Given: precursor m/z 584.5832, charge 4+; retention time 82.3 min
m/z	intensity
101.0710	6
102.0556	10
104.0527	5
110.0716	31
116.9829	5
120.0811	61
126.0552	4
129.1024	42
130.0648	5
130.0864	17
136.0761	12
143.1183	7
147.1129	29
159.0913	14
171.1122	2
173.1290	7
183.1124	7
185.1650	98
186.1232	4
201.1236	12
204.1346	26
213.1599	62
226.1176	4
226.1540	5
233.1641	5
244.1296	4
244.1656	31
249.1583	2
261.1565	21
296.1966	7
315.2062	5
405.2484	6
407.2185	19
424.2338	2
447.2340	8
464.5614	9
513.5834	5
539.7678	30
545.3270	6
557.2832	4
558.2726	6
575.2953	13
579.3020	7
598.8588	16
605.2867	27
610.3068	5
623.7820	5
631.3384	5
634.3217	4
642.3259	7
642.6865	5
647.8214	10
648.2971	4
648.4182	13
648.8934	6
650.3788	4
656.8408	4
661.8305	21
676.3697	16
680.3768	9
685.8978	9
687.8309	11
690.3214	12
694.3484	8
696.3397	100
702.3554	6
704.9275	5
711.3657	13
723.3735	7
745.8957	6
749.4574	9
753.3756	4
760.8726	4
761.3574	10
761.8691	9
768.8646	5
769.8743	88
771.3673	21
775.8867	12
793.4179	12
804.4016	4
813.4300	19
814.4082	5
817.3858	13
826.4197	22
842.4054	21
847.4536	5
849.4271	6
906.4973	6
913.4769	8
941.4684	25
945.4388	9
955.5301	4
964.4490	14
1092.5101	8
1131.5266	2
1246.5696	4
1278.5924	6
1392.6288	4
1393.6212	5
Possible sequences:
- VTIPPPSSSVAISNHVTPPPIPK | 90%
PTMs: none
Chemical formula: C107H175N27O31
Theoretical neutral mass: 2334.2947 Da
Mass error: +3.8 ppm
Bonds covered: 7 of 22
Residues the ladder does not order: V1-T2, I3-V10, I12-V16, P18-I21
Matched peaks:
* 129.10 = y1-H2O
* 244.17 = y2
* 110.07 = H immonium
* 147.11 = y1
* 130.09 = y1-NH3
* 648.42 = y6
* 201.12 = b2
* 749.46 = y7
* 685.90 = y13²⁺
* 173.13 = a2
* 296.20 = b3-H2O
* 183.11 = b2-H2O
* 226.15 = y2-H2O
* 650.38 = y12²⁺
Probably mixed in: ARGDLEEAVHMLVEGK, 3+, precursor 585.30. Ions: y2 204.13, y5 545.33, b6 642.33, y6 676.37, b7 771.37, y7 813.43, b8 842.41, b9 941.47

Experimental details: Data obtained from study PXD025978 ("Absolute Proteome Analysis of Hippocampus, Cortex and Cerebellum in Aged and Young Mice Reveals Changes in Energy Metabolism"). Biological source: Mus musculus. Protease: trypsin. Mass spectrometer: Q Exactive HF. Fragmentation method: HCD.